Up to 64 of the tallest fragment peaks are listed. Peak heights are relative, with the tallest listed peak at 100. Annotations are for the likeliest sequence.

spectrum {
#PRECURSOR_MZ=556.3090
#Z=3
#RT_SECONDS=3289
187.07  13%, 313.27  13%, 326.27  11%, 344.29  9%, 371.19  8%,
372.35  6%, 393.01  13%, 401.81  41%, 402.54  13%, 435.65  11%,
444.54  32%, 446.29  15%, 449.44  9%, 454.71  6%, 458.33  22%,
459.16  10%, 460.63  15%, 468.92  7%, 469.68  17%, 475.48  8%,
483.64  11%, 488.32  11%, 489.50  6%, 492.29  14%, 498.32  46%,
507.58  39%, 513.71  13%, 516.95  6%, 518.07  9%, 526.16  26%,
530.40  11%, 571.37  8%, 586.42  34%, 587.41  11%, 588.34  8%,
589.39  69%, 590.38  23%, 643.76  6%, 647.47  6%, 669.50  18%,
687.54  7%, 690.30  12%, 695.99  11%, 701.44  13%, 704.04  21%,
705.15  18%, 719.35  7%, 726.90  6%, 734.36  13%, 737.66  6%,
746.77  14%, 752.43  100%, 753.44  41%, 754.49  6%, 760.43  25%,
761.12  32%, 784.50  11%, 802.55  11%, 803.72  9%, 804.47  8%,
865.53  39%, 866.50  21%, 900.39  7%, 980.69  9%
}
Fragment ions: 488.32 = y4, 589.39 = y5, 752.43 = y6, 865.53 = y7, 980.69 = y8, 726.90 = y12 2+, 371.19 = b3, 586.42 = b5, 687.54 = b6, 344.29 = b6 2+, 802.55 = b7, 401.81 = b7 2+, 446.29 = b11 3+, 704.04 = b12 2+, 760.43 = b13 2+, 507.58 = b13 3+, 571.37 = y5-H2O, 669.50 = b6-H2O, 784.50 = b7-H2O, 449.44 = b8-H2O 2+, 458.33 = b4 or b8 2+, 587.41 = b5 13C, 753.44 = y6 13C, 866.50 = y7 13C
Peptide candidates: {"TIRSKTDLYTRALE": "99%"}
Modifications: none
Elemental formula: C72H123N21O24
Calculated monoisotopic mass: 1665.9050 Da
Error: +0.1 ppm
Bond coverage: 11 of 13
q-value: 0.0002
Measured neutral mass: 1665.905 Da

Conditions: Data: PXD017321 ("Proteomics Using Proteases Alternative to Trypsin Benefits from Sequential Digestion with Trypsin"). Biological source: Schizosaccharomyces pombe OY26. Experimental condition: strain: oy26; material: whole cell lysate; extract: in-gel digest with GluC. Digestion enzyme: Glu-C. Instrument = LTQ Orbitrap Elite; fragmentation = CID. Fragment m/z values are accurate only to about 0.5.